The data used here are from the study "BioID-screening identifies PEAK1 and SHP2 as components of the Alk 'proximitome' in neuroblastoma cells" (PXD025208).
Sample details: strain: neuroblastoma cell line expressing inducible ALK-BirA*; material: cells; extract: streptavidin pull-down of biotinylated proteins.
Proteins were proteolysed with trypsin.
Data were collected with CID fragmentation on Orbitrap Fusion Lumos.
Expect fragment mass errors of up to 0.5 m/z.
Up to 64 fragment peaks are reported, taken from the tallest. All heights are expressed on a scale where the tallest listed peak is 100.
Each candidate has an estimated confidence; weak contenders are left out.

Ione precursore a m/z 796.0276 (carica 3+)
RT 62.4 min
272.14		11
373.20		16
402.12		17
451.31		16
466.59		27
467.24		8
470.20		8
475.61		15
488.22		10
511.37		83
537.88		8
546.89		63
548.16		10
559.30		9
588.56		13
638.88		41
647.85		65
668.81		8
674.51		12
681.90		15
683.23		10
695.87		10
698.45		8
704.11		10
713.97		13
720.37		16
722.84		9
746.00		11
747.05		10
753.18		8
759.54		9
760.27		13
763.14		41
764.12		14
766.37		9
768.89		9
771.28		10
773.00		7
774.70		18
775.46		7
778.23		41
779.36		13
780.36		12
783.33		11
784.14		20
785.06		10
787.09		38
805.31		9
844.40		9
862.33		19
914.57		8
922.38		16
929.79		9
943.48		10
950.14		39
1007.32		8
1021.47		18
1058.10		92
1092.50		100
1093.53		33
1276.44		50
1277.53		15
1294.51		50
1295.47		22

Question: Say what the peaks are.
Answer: y2 +PR (272.14), y3 +T (373.20), y4 +D (488.22), y5 +A (559.30), y7 +DM (805.31), y8 +G (862.33), y12 (1294.51), y12^2 (647.85), y13^2 +A (683.23), y15^2 +EA (783.33), b4 (720.37), b7 +TEA (1021.47), b7^2 (511.37), b8 +A (1092.50), b10^2 +PS (638.88), b12^2 +C(+45.99)V (763.14), b15^2 +GDM (914.57), b16^2 +A (950.14), b17^2 +D (1007.32), b18^2 +T (1058.10), y4-H2O (470.20), b8^2 or y10-H2O^2 (546.89), b8 13C (1093.53), y12 13C (1295.47)

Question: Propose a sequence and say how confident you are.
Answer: (+304.21)-SQEATEAAPSC(+45.99)VGDMADTPR - 0.99

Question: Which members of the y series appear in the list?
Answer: y2, y3, y4, y5, y7, y8, y12, y13 and y15.

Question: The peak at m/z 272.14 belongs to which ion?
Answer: At m/z 272.14 the ion is y2, which denotes the last 2 residues (PR), charge 1+.